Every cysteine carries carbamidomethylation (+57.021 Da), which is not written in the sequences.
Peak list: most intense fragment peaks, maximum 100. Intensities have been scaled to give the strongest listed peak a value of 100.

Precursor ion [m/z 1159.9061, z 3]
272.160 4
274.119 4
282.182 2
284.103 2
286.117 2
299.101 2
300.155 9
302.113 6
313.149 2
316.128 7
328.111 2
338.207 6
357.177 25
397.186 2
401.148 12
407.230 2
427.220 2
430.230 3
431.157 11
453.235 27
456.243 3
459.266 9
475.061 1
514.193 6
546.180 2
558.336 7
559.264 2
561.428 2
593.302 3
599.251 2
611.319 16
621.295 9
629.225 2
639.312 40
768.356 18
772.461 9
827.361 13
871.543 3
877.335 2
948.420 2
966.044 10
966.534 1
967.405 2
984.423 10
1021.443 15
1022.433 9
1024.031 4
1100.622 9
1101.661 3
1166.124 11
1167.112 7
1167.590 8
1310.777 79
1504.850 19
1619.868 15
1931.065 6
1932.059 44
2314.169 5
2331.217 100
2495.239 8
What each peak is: {"y4": 459.266, "y5": 558.336, "y7": 772.461, "y8": 871.543, "y10": 1100.622, "y12": 1310.777, "y14": 1504.850, "y15": 1619.868, "y18": 1931.065, "y18++": 966.044, "y22": 2331.217, "y22++": 1166.124, "b3": 338.207, "b4": 453.235, "b5": 639.312, "b6": 768.356, "b8": 984.423, "y22-NH3": 2314.169, "b5-H2O": 621.295, "b8-NH3": 967.405, "a5": 611.319, "internal-DW-CO": 274.119, "internal-DW": 302.113, "internal-WE": 316.128, "internal-PGMD": 401.148, "internal-DPTI": 427.220, "internal-TQVT": 430.230, "internal-DWE": 431.157, "internal-DWED": 546.180, "internal-PGMDPT": 599.251}
Proposed peptides: {"[Gln->pyro-Glu]-QLLDWEDTYPGMDPTIDGHPITQVTIVGQVR": "99%"}
PTMs: cyclisation to pyroglutamate on the N-terminus
Molecular formula: C155H237N39O50S
Monoisotopic mass: 3476.6922 Da
Precursor mass error: +1.2 ppm
Matched intensity: 71%
Taxon: Sordaria macrospora
Neutral mass: 3476.696 Da
Residues whose order the peaks leave open: Q1-L3, D7-T8, P10-D13, P14-I16, G18-H19, P20-I21, T22-Q23, T25-I26, G28-R31

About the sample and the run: Sample organism: Sordaria macrospora. Sample details: strain: R19027 (wild type); genotype: wild type; genome: PRJNA391581; material: mycelium; time: 7 days; medium: BMM liquid medium; method: trypsin digestion, pH 8. The digesting enzyme was trypsin.